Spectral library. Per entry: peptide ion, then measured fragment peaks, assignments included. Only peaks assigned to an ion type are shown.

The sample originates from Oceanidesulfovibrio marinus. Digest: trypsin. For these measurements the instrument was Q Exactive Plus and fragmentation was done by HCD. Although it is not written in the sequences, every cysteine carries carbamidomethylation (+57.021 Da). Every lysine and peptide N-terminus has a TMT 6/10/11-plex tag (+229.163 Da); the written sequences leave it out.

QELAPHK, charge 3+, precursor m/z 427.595
{376.275, 999} <y1>|{305.696, 853} <y3²⁺>|{257.170, 789} <y2²⁺>|{487.270, 783} <b2>|{671.391, 655} <b4>|{600.354, 589} <b3>|
{513.334, 480} <y2>|{610.386, 390} <y3>|{230.170, 356} <whole tag>|{235.118, 194} <int PH>|{110.071, 157} <immonium H>|{358.228, 144} <b1>|
{207.123, 101} <int PH-CO>|{462.282, 69} <y6²⁺>|{572.358, 64} <a3>
Estimated confidence: high